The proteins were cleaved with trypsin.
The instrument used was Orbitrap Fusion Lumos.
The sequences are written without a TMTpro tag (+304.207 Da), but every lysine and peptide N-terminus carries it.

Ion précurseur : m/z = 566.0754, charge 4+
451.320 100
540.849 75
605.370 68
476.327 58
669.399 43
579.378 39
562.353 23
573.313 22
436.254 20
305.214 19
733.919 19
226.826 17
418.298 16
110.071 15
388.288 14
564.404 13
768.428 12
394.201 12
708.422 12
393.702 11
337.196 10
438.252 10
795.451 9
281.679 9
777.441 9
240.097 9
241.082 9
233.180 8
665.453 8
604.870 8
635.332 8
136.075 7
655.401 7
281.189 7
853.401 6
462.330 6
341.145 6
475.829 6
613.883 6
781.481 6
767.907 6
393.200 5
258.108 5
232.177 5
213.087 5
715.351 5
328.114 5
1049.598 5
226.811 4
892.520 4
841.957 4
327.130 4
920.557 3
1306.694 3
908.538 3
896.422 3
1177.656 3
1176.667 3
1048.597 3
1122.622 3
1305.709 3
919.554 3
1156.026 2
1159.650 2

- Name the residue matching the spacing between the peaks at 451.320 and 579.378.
  The separation is 128.058, consistent with glutamine (Q) at residue mass 128.059.

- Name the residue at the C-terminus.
  Lysine, written K.

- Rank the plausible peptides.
  LTKEEQESEQK
ID confidence: near certain, 99%
Runners-up: nothing close

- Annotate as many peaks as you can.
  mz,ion
240.10,EQ-H2O internal
258.11,EQ internal
281.68,y2-NH3^2
305.21,cleaved tag
418.30,b1
451.32,y1
476.33,b3^2
540.85,b4^2
562.35,y2-NH3
579.38,y2
605.37,b5^2
669.40,b6^2
708.42,y3
733.92,b7^2
768.43,b8-H2O^2
777.44,b8^2
795.45,y4
841.96,b9^2

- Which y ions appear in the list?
  y1, y2, y3 and y4.